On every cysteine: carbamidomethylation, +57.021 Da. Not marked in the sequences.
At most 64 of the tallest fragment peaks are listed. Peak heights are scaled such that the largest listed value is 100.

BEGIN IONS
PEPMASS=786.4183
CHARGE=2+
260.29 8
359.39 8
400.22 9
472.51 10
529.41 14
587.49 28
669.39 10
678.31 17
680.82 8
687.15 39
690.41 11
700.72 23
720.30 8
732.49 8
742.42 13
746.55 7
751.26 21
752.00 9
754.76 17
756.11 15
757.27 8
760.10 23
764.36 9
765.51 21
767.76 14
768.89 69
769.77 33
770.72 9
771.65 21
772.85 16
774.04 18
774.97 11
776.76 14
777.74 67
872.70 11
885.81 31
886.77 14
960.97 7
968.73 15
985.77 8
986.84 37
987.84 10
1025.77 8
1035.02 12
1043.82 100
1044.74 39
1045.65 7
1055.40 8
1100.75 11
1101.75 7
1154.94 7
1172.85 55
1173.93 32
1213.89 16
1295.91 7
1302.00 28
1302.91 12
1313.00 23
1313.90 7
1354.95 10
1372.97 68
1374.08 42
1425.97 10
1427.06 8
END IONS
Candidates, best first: {"AQAEEGTNALDLVLK": "99%"}
PTMs: none
Error: +1.1 ppm
Matched intensity: 70%
Bond coverage: 14 of 14
Source protein: Cysteine proteinase inhibitor (SELMODRAFT_85303, D8R6B8)
Protein's organism: Selaginella moellendorffii
Precursor neutral mass: 1570.822 Da
Order taken from the database: none
Annotation: 1043.82 [y10], 1372.97 [y13], 777.74 [prec-H2O++], 1172.85 [y11], 1374.08 [y13 13C], 1044.74 [y10 13C], 687.15 [y13++], 986.84 [y9], 1173.93 [y11 13C], 885.81 [y8], 1302.00 [y12], 587.49 [y5], 1313.00 [b13], 700.72 [y6], 751.26 [y14++], 771.65 [y7], 754.76 [y7-NH3], 1213.89 [b12], 968.73 [b10-NH3 or y9-H2O], 886.77 [y8 13C], 529.41 [b5], 1302.91 [y12 13C], 1100.75 [b11], 872.70 [b9], 669.39 [b7-H2O], 472.51 [y4], 1354.95 [y13-H2O], 1425.97 [b14], 987.84 [y9 13C], 400.22 [b4], 985.77 [b10], 260.29 [y2], 359.39 [y3], 1427.06 [b14 13C], 1025.77 [y10-H2O], 1101.75 [b11 13C], 1313.90 [b13 13C], 1295.91 [b13-NH3], 1154.94 [y11-H2O]

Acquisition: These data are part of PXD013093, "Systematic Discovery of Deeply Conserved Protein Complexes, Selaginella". This sample is of Selaginella moellendorffii origin. The sample: run type: fraction series; material: green tissue; extract: native protein extract, size exclusion chromatography; fraction: SEC fraction 30. Protein cleavage by trypsin. MS used: Orbitrap Fusion Lumos. Fragment m/z values are accurate only to about 0.5.